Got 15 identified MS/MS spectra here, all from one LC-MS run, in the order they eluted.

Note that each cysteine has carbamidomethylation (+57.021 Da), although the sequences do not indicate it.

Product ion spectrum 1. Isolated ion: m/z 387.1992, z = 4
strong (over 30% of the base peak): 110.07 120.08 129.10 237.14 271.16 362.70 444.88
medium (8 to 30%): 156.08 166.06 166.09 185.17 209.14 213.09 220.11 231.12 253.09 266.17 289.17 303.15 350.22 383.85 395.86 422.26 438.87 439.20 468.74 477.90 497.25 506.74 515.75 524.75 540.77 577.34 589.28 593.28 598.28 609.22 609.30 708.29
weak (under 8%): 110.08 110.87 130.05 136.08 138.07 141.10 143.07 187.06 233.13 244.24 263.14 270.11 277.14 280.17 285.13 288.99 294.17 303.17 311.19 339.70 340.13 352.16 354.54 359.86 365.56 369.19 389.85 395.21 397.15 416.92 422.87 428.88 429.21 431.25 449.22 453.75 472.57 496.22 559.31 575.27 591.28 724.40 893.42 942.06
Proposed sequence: LVHDSGPDHRKHF selected as M+1, probability 0.99
Share of listed intensity explained: 56%; Backbone bonds with an ion: 9 of 12; Measured neutral mass: 1544.768 Da (M+1 peak)
Marked peaks:
110.07 immonium H
362.70 y5++
120.08 immonium F
237.14 int. VH
444.88 y11+++
253.09 int. HD
166.09 y1
598.28 y10++
303.15 y2
540.77 y9++
185.17 a2
422.26 int. HRK
477.90 y12+++
468.74 y7++
497.25 y8++
589.28 y10-H2O++
213.09 int. PD
609.30 b6
350.22 b3
209.14 int. VH-CO
724.40 y5
352.16 int. VHD
270.11 int. GPD
233.13 b4++
591.28 b6-H2O
397.15 int. HDSG
285.13 y2-H2O
294.17 int. HR
340.13 int. HDS

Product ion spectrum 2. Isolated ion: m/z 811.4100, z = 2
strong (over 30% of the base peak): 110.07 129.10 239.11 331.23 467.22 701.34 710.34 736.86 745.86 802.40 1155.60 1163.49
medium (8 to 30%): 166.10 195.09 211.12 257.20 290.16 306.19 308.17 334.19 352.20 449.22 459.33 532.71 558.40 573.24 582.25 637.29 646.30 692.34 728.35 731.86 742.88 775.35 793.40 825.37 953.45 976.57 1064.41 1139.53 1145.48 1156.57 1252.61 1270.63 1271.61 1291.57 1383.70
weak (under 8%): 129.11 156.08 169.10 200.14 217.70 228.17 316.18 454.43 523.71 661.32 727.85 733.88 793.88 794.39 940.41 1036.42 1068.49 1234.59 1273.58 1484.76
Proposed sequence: HTIN[+0.9840]GHNCEVKKAL, probability 0.99
Share of listed intensity explained: 78%; Backbone bonds with an ion: 11 of 13; Measured neutral mass: 1620.805 Da
Marked peaks:
239.11 b2
802.40 precursor-H2O++
331.23 y3
110.07 immonium H
467.22 b4
701.34 b12-H2O++
736.86 b13-H2O++
710.34 b12++
745.86 b13++
1155.60 y10
1163.49 b10
1270.63 y11
459.33 y4
1383.70 y12
582.25 b10++
257.20 int. KK
1291.57 b11
449.22 b4-H2O
742.88 y13++
692.34 y12++
352.20 b3
195.09 int. GH
637.29 b11-H2O++
532.71 b9++
573.24 b10-H2O++
1064.41 b9
646.30 b11++
775.35 b7
1145.48 b10-H2O
211.12 a2
334.19 b3-H2O
558.40 y5
1252.61 y11-H2O
1273.58 b11-H2O
661.32 b6
1484.76 y13
228.17 int. VK
733.88 y13-H2O++
523.71 b9-H2O++
200.14 int. KA

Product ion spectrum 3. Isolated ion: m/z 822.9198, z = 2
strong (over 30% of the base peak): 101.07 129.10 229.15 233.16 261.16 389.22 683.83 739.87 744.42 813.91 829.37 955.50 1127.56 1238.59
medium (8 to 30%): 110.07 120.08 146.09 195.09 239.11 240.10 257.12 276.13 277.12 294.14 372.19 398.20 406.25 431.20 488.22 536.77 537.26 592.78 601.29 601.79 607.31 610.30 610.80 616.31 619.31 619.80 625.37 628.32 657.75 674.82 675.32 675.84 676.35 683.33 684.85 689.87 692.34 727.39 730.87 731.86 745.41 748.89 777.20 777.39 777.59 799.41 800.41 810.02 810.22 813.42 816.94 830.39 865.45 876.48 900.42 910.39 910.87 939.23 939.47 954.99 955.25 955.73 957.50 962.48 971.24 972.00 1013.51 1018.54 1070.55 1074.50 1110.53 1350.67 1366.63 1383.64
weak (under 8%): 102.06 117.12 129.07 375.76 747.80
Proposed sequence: FIQQGGGPDKKGHQF selected as M+1, probability 0.99
Share of listed intensity explained: 55%; Backbone bonds with an ion: 12 of 14; Measured neutral mass: 1643.825 Da (M+1 peak)
Marked peaks:
233.16 a2
683.83 y13-NH3++
1127.56 y11
813.91 precursor-NH3++
101.07 immonium Q
1238.59 y12-NH3
744.42 y6
389.22 b3
261.16 b2
739.87 b14++
276.13 y2-H2O
294.14 y2
277.12 y2-NH3
120.08 immonium F
748.89 y14++
619.80 y12-NH3++
257.12 int. QQ
683.33 y13-H2O++
675.84 b13++
1366.63 y13-NH3
813.42 precursor-H2O++
1070.55 y10
431.20 y3
195.09 int. GH
692.34 y13++
488.22 y4
616.31 y5
110.07 immonium H
1013.51 y9
1350.67 b13
1110.53 y11-NH3
730.87 b14-H2O++
628.32 y12++
619.31 y12-H2O++
900.42 b9
939.47 y8-NH3
372.19 b3-NH3
727.39 y6-NH3

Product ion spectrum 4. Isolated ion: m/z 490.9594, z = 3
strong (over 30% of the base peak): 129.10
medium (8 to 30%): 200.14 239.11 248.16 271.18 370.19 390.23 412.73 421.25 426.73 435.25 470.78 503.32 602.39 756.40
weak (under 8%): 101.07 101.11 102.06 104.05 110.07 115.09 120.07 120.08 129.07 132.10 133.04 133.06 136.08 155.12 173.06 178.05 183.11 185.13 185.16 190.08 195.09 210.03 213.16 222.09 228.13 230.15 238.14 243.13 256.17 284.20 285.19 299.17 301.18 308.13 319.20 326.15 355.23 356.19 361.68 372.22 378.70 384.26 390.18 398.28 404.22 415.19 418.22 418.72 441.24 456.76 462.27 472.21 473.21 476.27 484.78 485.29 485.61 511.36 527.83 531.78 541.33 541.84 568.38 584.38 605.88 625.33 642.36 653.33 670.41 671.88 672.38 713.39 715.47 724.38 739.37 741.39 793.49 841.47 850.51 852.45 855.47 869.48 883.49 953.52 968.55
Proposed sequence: KAAKDGANIVIAAKT, probability 0.99
Share of listed intensity explained: 48%; Backbone bonds with an ion: 11 of 14; Measured neutral mass: 1469.856 Da
Marked peaks:
200.14 b2
503.32 y5
390.23 y4
248.16 y2
756.40 b8
602.39 y6
426.73 b9-NH3++
435.25 b9++
370.19 b8-NH3++
470.78 y10-NH3++
271.18 b3
484.78 b10++
739.37 b8-NH3
319.20 y3
869.48 b9
185.16 int. IV-CO
213.16 int. IV
476.27 b10-NH3++
284.20 int. VIA
968.55 b10
642.36 b7
101.07 int. GA-CO
356.19 int. GANI
173.06 int. DG
120.07 y1
378.70 b8++
185.13 int. IA
355.23 int. VIAA
852.45 b9-NH3
541.33 b11++
256.17 int. IAA
384.26 int. IAAK
102.06 y1-H2O
372.22 y4-H2O
230.15 y2-H2O
301.18 y3-H2O
183.11 b2-NH3
129.07 int. GA
228.13 int. NI
625.33 b7-NH3
101.11 a1
671.88 y14++
299.17 int. ANI
715.47 y7

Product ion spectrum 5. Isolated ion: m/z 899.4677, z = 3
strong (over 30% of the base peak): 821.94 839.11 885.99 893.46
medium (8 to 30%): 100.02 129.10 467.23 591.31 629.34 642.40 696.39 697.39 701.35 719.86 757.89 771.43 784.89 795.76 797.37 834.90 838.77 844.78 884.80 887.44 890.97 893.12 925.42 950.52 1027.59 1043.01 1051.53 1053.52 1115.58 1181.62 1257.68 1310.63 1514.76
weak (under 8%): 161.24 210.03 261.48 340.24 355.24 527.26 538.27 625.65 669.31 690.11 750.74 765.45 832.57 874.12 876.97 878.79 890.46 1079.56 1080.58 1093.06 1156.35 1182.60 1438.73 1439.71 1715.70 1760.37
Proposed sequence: RVVSSIEQKTEGAEKKQQMAREY selected as M+1, probability 0.99
Share of listed intensity explained: 54%; Backbone bonds with an ion: 13 of 22; Measured neutral mass: 2695.381 Da (M+1 peak)
Marked peaks:
893.46 precursor-NH3+++
821.94 b15++
885.99 b16++
719.86 y12++
893.12 precursor-H2O+++
1053.52 y8
771.43 b7
925.42 y7
797.37 y6
467.23 y3
591.31 y9++
1027.59 b9
1310.63 y10
757.89 b14++
834.90 y14++
1181.62 y9
1257.68 b11
642.40 b6
629.34 b11++
1514.76 b14
1079.56 b19++
669.31 y5
527.26 y8++
1438.73 y12
876.97 b16-H2O++
355.24 b3
538.27 y4

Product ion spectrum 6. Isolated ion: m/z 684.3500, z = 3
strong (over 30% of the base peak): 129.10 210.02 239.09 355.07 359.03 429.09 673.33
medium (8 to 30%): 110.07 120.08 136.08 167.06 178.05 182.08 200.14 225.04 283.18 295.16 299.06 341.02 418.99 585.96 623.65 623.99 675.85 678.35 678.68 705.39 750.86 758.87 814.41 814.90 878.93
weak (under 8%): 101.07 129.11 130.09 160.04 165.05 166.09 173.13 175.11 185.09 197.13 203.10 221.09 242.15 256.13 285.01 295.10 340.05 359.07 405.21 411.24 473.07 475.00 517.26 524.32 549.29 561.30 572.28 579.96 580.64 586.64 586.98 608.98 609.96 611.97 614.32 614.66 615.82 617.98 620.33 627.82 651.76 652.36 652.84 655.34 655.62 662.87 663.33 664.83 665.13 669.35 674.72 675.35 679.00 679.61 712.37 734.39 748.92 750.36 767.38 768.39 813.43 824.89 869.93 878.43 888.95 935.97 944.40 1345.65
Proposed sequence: TTAKDKNRWEDPGKQLY selected as M+1, probability 0.99
Share of listed intensity explained: 24%; Backbone bonds with an ion: 10 of 16; Measured neutral mass: 2050.028 Da (M+1 peak)
Marked peaks:
673.33 b11++
705.39 y6
814.41 b14++
678.35 precursor-NH3+++
182.08 y1
758.87 y12-NH3++
878.93 b15++ 13C
283.18 int. PGK
136.08 immonium Y
295.16 y2
750.86 b13++ 13C
101.07 immonium Q
750.36 b13++
869.93 b15-NH3++
1345.65 b11
824.89 y13++
878.43 b15++
203.10 b2
175.11 a2
664.83 b11-NH3++
405.21 y3-H2O
767.38 y12++
615.82 b10++
185.09 b2-H2O
524.32 int. PGKQL
517.26 b5
888.95 y14++
256.13 b3-H2O

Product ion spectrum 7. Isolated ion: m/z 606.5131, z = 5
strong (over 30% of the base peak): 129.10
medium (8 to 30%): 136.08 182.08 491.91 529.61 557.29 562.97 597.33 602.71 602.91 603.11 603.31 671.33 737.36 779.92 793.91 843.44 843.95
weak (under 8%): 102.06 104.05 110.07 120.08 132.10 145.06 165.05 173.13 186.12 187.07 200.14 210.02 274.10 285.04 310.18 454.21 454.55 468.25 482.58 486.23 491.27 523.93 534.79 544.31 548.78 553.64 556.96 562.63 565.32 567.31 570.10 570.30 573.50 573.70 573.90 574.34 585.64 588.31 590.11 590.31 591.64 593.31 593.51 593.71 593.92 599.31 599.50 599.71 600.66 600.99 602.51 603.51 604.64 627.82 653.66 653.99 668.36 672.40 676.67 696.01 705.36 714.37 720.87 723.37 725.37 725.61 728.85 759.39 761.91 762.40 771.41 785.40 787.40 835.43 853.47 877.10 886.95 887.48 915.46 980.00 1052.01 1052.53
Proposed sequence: KQM[+15.9949]ARDERNQSIIVSGESGAGKTVSAKY selected as M+2, probability 0.99
Share of listed intensity explained: 51%; Backbone bonds with an ion: 15 of 27; Measured neutral mass: 3027.529 Da (M+2 peak)
Marked peaks:
562.97 b14+++ 13C
603.11 precursor-NH3^5 13C2
793.91 b13++
602.91 precursor-NH3^5 13C
843.95 b14++ 13C
737.36 b12++
602.71 precursor-NH3^5
182.08 y1
671.33 y14++
136.08 immonium Y
529.61 b13+++
603.31 precursor-NH3^5 13C3
843.44 b14++
491.91 b12+++
102.06 immonium E
310.18 y2
915.46 b16++
653.99 b17+++ 13C
591.64 b15+++
562.63 b14+++
720.87 y15++
668.36 y6
599.31 y12++
785.40 b13-NH3++
534.79 y11++
725.37 b20+++
593.51 precursor-CH4SO^5 13C
853.47 y8
593.31 precursor-CH4SO^5
728.85 b12-NH3++
653.66 b17+++
627.82 y13++
454.55 b11+++ 13C
980.00 b17++
593.71 precursor-CH4SO^5 13C2
491.27 y10++
590.31 y12-H2O++
120.08 b2-H2O++
274.10 int. SGE
454.21 b11+++
468.25 y4
104.05 immonium M
567.31 y5
602.51 precursor-H2O^5
886.95 b15++
1052.01 b19++

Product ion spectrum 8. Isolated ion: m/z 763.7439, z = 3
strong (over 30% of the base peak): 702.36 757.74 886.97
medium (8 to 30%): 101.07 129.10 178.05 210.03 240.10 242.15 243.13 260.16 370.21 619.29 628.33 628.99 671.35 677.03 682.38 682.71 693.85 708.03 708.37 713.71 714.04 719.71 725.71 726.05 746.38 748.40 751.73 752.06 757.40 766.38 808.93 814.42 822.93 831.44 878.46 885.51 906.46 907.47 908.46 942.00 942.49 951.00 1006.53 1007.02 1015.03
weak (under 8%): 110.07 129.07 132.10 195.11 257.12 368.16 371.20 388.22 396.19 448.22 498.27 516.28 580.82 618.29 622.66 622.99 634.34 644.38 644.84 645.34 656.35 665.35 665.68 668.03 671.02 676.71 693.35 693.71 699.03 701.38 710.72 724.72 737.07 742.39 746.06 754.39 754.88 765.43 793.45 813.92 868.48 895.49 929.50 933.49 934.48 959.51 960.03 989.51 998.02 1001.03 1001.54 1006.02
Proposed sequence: QDKLARQRYEDQLKQQQL selected as M+1, probability 0.90
Share of listed intensity explained: 48%; Backbone bonds with an ion: 9 of 17; Measured neutral mass: 2288.210 Da (M+1 peak)
Marked peaks:
757.74 precursor-NH3+++
702.36 b11++
886.97 b14++
757.40 precursor-H2O+++
682.71 y16+++ 13C
942.49 b15-NH3++
1015.03 b16++
951.00 b15++
242.15 y2-H2O
822.93 b13++
682.38 y16+++
243.13 y2-NH3
101.07 a1
260.16 y2
370.21 y3-H2O
693.85 b11-NH3++
942.00 b15-H2O++
878.46 b14-NH3++
766.38 b12++
885.51 y7
814.42 b13-NH3++
257.12 int. QQ
645.34 b10++ 13C
693.35 b11-H2O++
371.20 y3-NH3
498.27 y4-H2O
868.48 y7-NH3
644.84 b10++
388.22 y3
644.38 y5
1006.02 b16-H2O++
813.92 b13-H2O++
132.10 y1
516.28 y4

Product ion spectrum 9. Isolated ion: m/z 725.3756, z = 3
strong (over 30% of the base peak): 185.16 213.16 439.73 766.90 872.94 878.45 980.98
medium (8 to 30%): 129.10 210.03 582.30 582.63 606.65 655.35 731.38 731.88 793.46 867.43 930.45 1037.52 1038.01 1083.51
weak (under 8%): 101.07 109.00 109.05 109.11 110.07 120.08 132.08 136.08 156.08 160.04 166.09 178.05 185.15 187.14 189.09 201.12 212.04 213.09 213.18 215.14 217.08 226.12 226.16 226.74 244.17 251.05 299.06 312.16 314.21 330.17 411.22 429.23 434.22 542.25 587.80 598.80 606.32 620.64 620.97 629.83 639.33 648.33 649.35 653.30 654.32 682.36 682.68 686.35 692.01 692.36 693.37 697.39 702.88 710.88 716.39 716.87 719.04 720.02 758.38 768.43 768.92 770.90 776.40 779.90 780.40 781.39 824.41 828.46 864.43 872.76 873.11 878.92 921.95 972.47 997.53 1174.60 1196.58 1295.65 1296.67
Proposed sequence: VLTDPDAPSRKDPKYREW selected as M+1, probability 0.99
Share of listed intensity explained: 63%; Backbone bonds with an ion: 10 of 17; Measured neutral mass: 2173.105 Da (M+1 peak)
Marked peaks:
872.94 y14++
185.16 a2
980.98 y16++
878.45 y6
213.16 b2
766.90 y12++
439.73 y6++
930.45 y15++
1037.52 y17++
731.88 y11++ 13C
731.38 y11++
719.04 precursor-H2O+++
411.22 b4-H2O
824.41 y13++
654.32 y16+++
1295.65 b12
648.33 b12++
429.23 b4
864.43 y14-NH3++
314.21 b3
653.30 y4
312.16 int. LTD-H2O
187.14 int. LT-CO
136.08 immonium Y
215.14 int. LT
972.47 y16-NH3++
213.09 int. DP
330.17 int. LTD
189.09 int. TD-CO
217.08 int. TD
692.01 y17+++
226.16 int. PK
781.39 y5

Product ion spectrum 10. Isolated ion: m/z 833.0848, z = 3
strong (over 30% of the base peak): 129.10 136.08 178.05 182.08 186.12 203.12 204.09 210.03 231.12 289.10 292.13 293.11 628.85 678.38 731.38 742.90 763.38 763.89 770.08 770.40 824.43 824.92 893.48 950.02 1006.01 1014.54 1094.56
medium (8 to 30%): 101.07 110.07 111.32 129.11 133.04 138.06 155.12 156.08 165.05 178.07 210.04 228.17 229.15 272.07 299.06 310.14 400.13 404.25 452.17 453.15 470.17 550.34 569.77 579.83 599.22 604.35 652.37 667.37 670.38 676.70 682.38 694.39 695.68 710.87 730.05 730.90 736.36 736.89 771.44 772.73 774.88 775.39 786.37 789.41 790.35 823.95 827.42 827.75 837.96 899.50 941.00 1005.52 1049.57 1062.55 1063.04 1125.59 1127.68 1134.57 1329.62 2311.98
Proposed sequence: VMVKKGQVTGVETDKGQIECQY, probability 0.90
Share of listed intensity explained: 28%; Backbone bonds with an ion: 9 of 21; Measured neutral mass: 2496.233 Da
Marked peaks:
1014.54 b19++
203.12 a2
231.12 b2
950.02 b18++
1094.56 b20++
893.48 b17++
182.08 y1
293.11 y2-NH3
628.85 b12++
136.08 immonium Y
453.15 y3-NH3
470.17 y3
310.14 y2
133.04 immonium C(cam)
670.38 b13-H2O++
1127.68 b11
736.89 b14++
599.22 y4
101.07 immonium Q

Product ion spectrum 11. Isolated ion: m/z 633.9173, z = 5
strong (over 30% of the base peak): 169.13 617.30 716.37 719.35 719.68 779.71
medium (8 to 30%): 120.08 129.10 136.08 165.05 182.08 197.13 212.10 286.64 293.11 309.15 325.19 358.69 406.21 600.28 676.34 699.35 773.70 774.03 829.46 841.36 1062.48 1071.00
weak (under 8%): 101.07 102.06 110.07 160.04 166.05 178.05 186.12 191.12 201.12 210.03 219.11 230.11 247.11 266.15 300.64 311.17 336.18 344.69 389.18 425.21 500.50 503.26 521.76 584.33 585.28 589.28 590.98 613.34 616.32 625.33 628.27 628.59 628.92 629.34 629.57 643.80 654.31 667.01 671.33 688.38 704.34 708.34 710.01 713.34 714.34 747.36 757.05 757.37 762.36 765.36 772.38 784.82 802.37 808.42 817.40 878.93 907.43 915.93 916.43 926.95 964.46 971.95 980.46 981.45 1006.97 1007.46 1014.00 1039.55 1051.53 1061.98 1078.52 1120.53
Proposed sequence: KYNPNVLPVQCTGKRDEDKDKVGNVEY, probability 0.90
Share of listed intensity explained: 56%; Backbone bonds with an ion: 12 of 26; Measured neutral mass: 3164.550 Da
Marked peaks:
779.71 y20+++
716.37 b6
617.30 b5
169.13 int. PV-CO
182.08 y1
309.15 b5++
136.08 immonium Y
699.35 b6-NH3
1071.00 y18++
293.11 y2-H2O
212.10 int. NP
197.13 int. PV
406.21 b3
358.69 b6++
600.28 b5-NH3
829.46 b7
325.19 int. PVQ
1062.48 y18-NH3++
1006.97 y17++
714.34 y18+++
688.38 a6
817.40 y21+++
311.17 int. PNV
389.18 b3-NH3
747.36 y19+++
101.07 immonium Q
1051.53 y9
1120.53 y19++
102.06 immonium E
503.26 b4
425.21 int. NPNV
808.42 y7
1061.98 y18-H2O++
300.64 b5-NH3++
926.95 y16++
186.12 int. GK

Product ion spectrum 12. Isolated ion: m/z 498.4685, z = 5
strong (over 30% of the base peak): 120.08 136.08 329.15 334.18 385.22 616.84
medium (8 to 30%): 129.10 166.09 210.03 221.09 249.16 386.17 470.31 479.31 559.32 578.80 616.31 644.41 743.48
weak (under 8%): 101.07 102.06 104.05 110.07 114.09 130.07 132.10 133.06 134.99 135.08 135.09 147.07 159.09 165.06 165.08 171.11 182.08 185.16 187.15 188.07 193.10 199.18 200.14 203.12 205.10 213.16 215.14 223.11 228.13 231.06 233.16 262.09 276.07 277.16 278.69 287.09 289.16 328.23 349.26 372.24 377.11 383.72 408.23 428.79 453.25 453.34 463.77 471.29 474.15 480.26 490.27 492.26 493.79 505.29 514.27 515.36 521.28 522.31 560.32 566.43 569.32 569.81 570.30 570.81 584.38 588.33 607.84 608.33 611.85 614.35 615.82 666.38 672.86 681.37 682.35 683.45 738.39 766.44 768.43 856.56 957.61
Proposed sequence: KKDVIVQDDDVDCTLVEKRVL selected as M+1, probability 0.99
Share of listed intensity explained: 28%; Backbone bonds with an ion: 15 of 20; Measured neutral mass: 2487.306 Da (M+1 peak)
Marked peaks:
616.84 y10++
129.10 b2++
578.80 b10++
559.32 y9++
470.31 y8-H2O++
743.48 y6
644.41 y5
479.31 y8++
584.38 b5
132.10 y1
515.36 y4
683.45 b6
521.28 b9++
856.56 y7
114.09 y1-H2O
607.84 y10-H2O++
463.77 b8++
608.33 y10-NH3++
101.07 immonium Q
428.79 y7++
471.29 b4
666.38 y11++
957.61 y8
213.16 y2-H2O
474.15 int. QDDD
377.11 int. DCT
102.06 immonium E
372.24 y6++

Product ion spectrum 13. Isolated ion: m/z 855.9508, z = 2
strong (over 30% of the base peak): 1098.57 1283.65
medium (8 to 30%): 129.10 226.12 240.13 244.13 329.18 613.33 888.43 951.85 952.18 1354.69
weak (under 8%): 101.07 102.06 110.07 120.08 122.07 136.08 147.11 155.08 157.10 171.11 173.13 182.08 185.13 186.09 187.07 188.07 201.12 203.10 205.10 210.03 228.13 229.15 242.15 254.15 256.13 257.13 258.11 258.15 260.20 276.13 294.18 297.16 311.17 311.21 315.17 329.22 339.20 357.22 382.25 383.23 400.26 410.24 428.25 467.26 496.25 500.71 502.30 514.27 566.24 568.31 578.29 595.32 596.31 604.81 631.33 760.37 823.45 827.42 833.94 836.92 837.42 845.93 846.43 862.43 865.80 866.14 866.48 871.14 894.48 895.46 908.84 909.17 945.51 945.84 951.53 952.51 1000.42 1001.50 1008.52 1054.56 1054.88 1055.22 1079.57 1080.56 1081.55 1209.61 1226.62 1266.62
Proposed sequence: VGSLAGQPLQERAQAW, probability 0.99
Share of listed intensity explained: 59%; Backbone bonds with an ion: 11 of 15; Measured neutral mass: 1709.887 Da
Marked peaks:
1098.57 y9
1283.65 y11
129.10 a2
1354.69 y12
329.18 int. GSLA
240.13 int. GSL-H2O
244.13 b3
613.33 b7
226.12 b3-H2O
888.43 y7
760.37 y6
595.32 b7-H2O
329.22 a4
951.53 b10
631.33 y5
339.20 b4-H2O
1226.62 y10
258.15 int. GSL
428.25 b5
410.24 b5-H2O
400.26 a5
205.10 y1
101.07 immonium Q
276.13 y2
1081.55 y9-NH3
1266.62 y11-NH3
1080.56 b11
257.13 int. AGQ
467.26 b6-H2O
185.13 int. LA
201.12 int. SL
357.22 b4
186.09 int. GQ
157.10 b2
242.15 int. LQ
1209.61 y10-NH3
258.11 int. QE
102.06 immonium E
173.13 int. SL-CO
604.81 y10-H2O++

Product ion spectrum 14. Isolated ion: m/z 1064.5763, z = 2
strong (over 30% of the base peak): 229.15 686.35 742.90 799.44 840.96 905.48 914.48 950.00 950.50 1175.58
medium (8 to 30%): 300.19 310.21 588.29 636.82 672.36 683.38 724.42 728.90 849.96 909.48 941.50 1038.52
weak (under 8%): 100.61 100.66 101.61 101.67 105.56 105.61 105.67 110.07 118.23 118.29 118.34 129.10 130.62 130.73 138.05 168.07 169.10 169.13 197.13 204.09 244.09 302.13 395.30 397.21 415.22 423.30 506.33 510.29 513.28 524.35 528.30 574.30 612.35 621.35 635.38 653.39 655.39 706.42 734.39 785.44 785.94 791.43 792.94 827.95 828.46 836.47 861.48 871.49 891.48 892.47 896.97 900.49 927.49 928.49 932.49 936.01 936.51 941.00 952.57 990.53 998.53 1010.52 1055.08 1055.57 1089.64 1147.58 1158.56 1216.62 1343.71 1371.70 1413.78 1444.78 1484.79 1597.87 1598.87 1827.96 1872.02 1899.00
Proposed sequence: NELRVAPEEHPVLLTEAPL selected as M+1, probability 0.99
Share of listed intensity explained: 81%; Backbone bonds with an ion: 15 of 18; Measured neutral mass: 2127.138 Da (M+1 peak)
Marked peaks:
950.50 b17++ 13C
950.00 b17++
742.90 b13++
229.15 y2
1175.58 b10
686.35 b12++
914.48 b16++
799.44 b14++
840.96 b15-H2O++
905.48 b16-H2O++
588.29 b10++
1038.52 b9
683.38 b6
849.96 b15++
941.50 b17-NH3++
636.82 b11++
310.21 int. PVL
300.19 y3
909.48 b8
1371.70 b12
1055.57 precursor-NH3++
1899.00 b17
941.00 b17-H2O++
110.07 immonium H
653.39 int. PVLLTE
197.13 int. PV
1484.79 b13
415.22 int. LTEA
1147.58 a10
423.30 int. PVLL
1598.87 b14 13C
1827.96 b16
302.13 int. TEA
1597.87 b14
513.28 b4
169.10 int. AP
998.53 b18++
612.35 b5
1055.08 precursor-H2O++
169.13 int. PV-CO
952.57 y9
1343.71 a12
524.35 int. PVLLT
1444.78 y13
734.39 b13-NH3++
1010.52 a9
244.09 b2
397.21 int. VAPE
655.39 a6
1158.56 b10-NH3
1089.64 y10

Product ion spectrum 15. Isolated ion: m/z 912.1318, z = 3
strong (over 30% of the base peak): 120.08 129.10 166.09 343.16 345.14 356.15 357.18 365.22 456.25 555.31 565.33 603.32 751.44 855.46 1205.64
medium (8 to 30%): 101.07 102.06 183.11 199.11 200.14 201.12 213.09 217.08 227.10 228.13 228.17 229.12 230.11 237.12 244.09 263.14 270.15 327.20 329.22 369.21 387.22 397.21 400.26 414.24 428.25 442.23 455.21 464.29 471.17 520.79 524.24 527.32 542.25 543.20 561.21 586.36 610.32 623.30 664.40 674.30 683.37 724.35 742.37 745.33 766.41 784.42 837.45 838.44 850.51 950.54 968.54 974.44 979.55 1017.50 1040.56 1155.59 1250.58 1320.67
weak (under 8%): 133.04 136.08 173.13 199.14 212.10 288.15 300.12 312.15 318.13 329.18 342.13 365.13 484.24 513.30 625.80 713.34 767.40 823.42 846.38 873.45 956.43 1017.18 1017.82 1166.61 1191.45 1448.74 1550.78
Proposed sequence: IDQVVQTALSETQDPEEVSVTVKAF selected as M+1, probability 0.99
Share of listed intensity explained: 76%; Backbone bonds with an ion: 20 of 24; Measured neutral mass: 2733.374 Da (M+1 peak)
Marked peaks:
365.22 y3
357.18 b3
1205.64 y11
565.33 y5
751.44 y7
456.25 b4
356.15 int. PEE
120.08 immonium F
603.32 y11++
855.46 b8
555.31 b5
345.14 int. TQD
343.16 int. DQV
166.09 y1
244.09 int. DQ
1320.67 y12
455.21 int. PEEV
442.23 int. DQVV
101.07 immonium Q
227.10 int. PE
968.54 b9
837.45 b8-H2O
230.11 int. QT
464.29 y4
850.51 y8
237.12 y2
683.37 b6
228.13 int. QV
428.25 a4
400.26 int. TVKA
200.14 int. KA
228.17 int. VK
201.12 a2
229.12 b2
664.40 y6
838.44 b8-NH3
1017.50 y19-NH3++
979.55 y9
784.42 b7
327.20 int. QVV
217.08 int. SE
471.17 int. DPEE
183.11 y3++
414.24 int. QTAL
950.54 b9-H2O
199.11 int. PE-CO
542.25 int. PEEVS
329.22 int. TVK
766.41 b7-H2O
102.06 immonium E
387.22 int. VSVT
213.09 int. DP
527.32 a5
270.15 int. SVT-H2O
318.13 int. SET
212.10 int. QT-H2O
288.15 int. SVT
1448.74 y13
1166.61 b11-H2O
199.14 int. VV
300.12 int. SET-H2O
329.18 a3
342.13 int. DPE

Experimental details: Origin (species): Homo sapiens. Conditions of this sample: material: prefrontal cortex, sarkosyl-insoluble filament extract; clinical group: FTLD-TDP type C; extract: sarkosyl-insoluble, chymotrypsin digest; fraction: 3. Digestion: chymotrypsin. Instrument used: Q Exactive Plus. Fragmentation used: HCD.